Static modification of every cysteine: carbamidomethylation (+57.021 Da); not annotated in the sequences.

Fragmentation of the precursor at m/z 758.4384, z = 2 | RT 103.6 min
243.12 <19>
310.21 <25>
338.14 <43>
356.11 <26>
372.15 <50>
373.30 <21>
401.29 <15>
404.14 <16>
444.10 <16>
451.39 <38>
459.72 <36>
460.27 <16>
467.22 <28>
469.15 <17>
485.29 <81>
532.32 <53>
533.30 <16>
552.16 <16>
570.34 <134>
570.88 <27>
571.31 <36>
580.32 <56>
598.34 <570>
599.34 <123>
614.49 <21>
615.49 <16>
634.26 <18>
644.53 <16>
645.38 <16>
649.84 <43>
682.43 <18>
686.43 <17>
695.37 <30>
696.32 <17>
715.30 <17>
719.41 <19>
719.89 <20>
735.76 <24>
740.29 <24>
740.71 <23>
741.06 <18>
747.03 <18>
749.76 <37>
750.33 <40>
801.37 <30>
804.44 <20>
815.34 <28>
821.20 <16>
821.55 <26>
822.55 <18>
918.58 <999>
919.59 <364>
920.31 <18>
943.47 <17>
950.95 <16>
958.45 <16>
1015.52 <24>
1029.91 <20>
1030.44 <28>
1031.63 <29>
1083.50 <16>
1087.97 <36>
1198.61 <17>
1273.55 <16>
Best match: LLEELPPPPELLR
Estimated confidence: 0.99
Theoretical neutral mass: 1514.8708 Da; Mass error: -5.7 ppm; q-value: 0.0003; From protein: Vacuolar protein sorting-associated protein 51 homolog (AB1Y20_016663, A0AB34IBC8); Position in protein: 358-370; Taxon: Prymnesium parvum; Order taken from the database: L1-E3, P7-E10, L11-R13
Annotation:
y3 401.29
y7 821.55
y8 918.58
y8(2+) 459.72
y9 1031.63
b3 356.11
b4 485.29
b5 598.34
b6 695.37
y7-17 804.44
b3-18 338.14
b4-18 467.22
b5-18 580.32
a5 570.34
b5+i 599.34
b6+i 696.32
y7+i 822.55
y8+i 919.59

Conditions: Sample origin: Prymnesium parvum. Sample details: strain: 12B1; material: lyophilized cell pellet; extract: tryptic peptides (urea/SDS lysate). The peptides come from proteins digested with trypsin. Mass spectrometer Orbitrap Fusion, fragmentation CID. MS2 resolution: low (0.5 m/z tolerance).